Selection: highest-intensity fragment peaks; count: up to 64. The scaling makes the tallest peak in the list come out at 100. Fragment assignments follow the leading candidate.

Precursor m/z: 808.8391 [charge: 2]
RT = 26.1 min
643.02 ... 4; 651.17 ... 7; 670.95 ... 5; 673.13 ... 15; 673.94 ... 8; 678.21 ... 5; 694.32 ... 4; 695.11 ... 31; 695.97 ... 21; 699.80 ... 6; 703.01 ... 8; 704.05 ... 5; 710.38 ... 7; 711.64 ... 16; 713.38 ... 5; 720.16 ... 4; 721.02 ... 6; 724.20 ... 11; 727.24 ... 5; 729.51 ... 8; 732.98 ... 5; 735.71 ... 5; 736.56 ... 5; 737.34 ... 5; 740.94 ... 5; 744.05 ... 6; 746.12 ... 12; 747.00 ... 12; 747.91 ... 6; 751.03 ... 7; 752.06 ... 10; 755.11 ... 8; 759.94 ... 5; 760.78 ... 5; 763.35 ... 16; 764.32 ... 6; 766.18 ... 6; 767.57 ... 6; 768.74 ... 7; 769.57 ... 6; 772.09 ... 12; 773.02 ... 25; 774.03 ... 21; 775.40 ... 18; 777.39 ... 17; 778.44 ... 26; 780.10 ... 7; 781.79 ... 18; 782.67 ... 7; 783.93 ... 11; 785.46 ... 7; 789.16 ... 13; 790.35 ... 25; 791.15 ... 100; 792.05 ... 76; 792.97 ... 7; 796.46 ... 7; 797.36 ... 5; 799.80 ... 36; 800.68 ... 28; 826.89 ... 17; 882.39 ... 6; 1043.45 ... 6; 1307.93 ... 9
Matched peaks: no assignments
Putative peptide: no reliable match

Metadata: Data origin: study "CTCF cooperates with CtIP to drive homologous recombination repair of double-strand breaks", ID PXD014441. Sample: Homo sapiens. Digestion was done with trypsin. Acquired on Orbitrap Fusion Lumos with CID. Low-resolution MS/MS; allow 0.5 m/z on fragment masses.